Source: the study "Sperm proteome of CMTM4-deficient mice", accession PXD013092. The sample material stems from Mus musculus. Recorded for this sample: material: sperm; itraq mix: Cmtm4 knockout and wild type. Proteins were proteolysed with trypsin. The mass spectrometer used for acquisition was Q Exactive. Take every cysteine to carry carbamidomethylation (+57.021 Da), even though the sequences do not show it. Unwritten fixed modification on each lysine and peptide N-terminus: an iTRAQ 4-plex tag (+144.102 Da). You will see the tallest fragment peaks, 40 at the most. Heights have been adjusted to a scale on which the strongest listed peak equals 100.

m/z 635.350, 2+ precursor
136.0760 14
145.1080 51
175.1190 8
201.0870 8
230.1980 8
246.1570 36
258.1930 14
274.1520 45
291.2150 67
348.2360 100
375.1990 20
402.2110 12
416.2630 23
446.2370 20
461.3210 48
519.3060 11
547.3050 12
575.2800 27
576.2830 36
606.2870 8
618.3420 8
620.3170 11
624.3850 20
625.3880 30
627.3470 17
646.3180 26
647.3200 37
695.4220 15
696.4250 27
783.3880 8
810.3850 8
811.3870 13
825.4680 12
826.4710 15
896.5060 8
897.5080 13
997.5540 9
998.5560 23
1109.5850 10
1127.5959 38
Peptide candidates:
- ETAEAYLGK	0.99
Modifications: only the fixed ones
Chemical formula: C51[13C]6H92N12[15N]2O18
Monoisotopic mass: 1268.6856 Da
Matched intensity: 54%
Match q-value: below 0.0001
From protein: Endoplasmic reticulum chaperone BiP (Hspa5, P20029)
Species: Mus musculus
Observed mass: 1268.685 Da
Assignments: immonium Y = 136.0760, cleaved tag = 145.1080, internal-AE = 201.0870, a_1 = 246.1570, b_1 = 274.1520, y_1 = 291.2150, y_2 = 348.2360, b_2 = 375.1990, b_3 = 446.2370, y_3 = 461.3210, b_4 = 575.2800, y_4 = 624.3850, b_5 = 646.3180, y_5 = 695.4220